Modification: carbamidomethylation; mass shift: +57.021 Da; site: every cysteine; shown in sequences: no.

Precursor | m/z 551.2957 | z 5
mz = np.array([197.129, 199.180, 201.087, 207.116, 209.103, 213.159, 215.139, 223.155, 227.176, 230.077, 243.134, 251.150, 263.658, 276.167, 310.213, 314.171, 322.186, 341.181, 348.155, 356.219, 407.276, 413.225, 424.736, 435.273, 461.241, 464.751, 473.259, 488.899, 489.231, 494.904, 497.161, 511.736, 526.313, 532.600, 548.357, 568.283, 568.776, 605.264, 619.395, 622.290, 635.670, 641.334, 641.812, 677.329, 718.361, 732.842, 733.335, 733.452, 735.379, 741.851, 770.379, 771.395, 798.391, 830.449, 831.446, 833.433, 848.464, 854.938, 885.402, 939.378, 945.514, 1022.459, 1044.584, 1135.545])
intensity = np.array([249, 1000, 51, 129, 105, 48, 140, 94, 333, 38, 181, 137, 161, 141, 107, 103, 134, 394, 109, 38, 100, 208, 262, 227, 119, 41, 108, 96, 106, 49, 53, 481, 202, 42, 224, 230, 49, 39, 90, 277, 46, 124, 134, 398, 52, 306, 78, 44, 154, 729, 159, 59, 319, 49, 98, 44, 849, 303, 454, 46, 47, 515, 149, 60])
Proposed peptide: LLAHIANDPVLIEAFLHDEDIHTR
Match probability: 99%
Precursor error: +2.8 ppm; Explained intensity: 89%; Cleavages seen: 19 of 23
Explained peaks: 276.167 y2, 413.225 y3, 207.116 y3 2+, 526.313 y4, 263.658 y4 2+, 641.334 y5, 770.379 y6, 885.402 y7, 1022.459 y8, 511.736 y8 2+, 1135.545 y9, 568.283 y9 2+, 641.812 y10 2+, 677.329 y11 2+, 741.851 y12 2+, 494.904 y12 3+, 798.391 y13 2+, 532.600 y13 3+, 854.938 y14 2+, 635.670 y16 3+, 227.176 b2, 435.273 b4, 548.357 b5, 619.395 b6, 848.464 b8, 424.736 b8 2+, 945.514 b9, 473.259 b9 2+, 1044.584 b10, 732.842 y12-H2O 2+, 733.335 y12-NH3 2+, 830.449 b8-H2O, 831.446 b8-NH3, 464.751 b9-NH3 2+, 199.180 a2, 407.276 a4, 197.129 PV internal, 201.087 EA internal, 209.103 AH internal, 213.159 VL internal, 215.139 IE-CO internal, 223.155 HI-CO internal, 230.077 ND internal, 243.134 IE internal, 251.150 HI internal, 310.213 PVL internal, 314.171 IEA internal, 322.186 LAH internal, 348.155 EAF internal, 356.219 LIE internal, 461.241 IEAF internal, 497.161 HDED internal

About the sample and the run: The sample derives from Myxococcus xanthus DK 1622. The sample: strain: DK1622 derivative. Digestion protease: trypsin. Measurements were performed with Q Exactive as the instrument.